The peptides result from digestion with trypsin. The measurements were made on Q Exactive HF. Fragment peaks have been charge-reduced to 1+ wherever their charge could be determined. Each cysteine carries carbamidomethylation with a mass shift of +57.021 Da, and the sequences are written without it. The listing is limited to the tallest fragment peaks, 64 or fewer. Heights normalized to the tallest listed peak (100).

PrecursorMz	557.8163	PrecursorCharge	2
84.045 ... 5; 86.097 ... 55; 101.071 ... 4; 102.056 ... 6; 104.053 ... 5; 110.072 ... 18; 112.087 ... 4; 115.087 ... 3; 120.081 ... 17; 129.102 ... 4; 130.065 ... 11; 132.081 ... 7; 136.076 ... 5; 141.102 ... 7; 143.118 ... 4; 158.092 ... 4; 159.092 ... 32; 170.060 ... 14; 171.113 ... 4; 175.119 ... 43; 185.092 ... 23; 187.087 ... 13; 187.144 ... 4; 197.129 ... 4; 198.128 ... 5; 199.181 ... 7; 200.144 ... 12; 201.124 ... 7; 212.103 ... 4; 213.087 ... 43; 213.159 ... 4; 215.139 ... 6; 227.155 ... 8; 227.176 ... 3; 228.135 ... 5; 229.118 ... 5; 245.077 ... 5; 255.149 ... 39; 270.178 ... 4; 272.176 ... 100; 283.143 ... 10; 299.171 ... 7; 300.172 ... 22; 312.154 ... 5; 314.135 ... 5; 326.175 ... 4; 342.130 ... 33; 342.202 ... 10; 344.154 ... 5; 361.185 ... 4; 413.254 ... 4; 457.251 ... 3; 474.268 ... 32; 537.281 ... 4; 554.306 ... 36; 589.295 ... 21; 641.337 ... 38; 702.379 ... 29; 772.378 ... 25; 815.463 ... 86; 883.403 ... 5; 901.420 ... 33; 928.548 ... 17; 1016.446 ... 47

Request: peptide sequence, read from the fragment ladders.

The neutral mass calculated from the precursor m/z 557.8163 and charge 2+ is 1113.618 Da.

Series: y; read from: C-terminus; start: water plus a proton (19.018):
y1 175.119: +156.101 = R
y? 361.185: +186.066 = a mass that would fit W, or A + D, or E + G
y? 474.268: +113.083 = L/I
y? 589.295: +115.027 = D
y? 702.379: +113.084 = L/I
y? 815.463: +113.084 = L/I
y? 928.548: +113.085 = L/I
Last y ion to whole peptide (MH+): 186.08 = W

b ladder from the N-terminus, baseline proton = 1.007:
b2 300.172: +299.165 = a mass that would fit L/I + W
b3 413.254: +113.082 = L/I

Putting the steps together: WLLLDL{186.066}R. This is not a full sequence. Any L could be I.

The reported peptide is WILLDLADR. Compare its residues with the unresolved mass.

186.066: AD, 186.064 by calculation
Whole peptide: calculated 1113.618 Da, measured 1113.618.

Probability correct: 99%
Ion assignments: 86.097 (Imm-L/I); 112.087 (Imm-R-NH3); 158.092 (y1-NH3); 159.092 (Imm-W); 175.119 (y1); 199.181 (int IL-CO); 201.124 (int LD-CO); 227.176 (int IL); 229.118 (int LD); 272.176 (a2); 300.172 (b2); 342.202 (int LLD); 344.154 (y3-NH3); 361.185 (y3); 413.254 (b3); 474.268 (y4); 589.295 (y5); 702.379 (y6); 815.463 (y7); 928.548 (y8)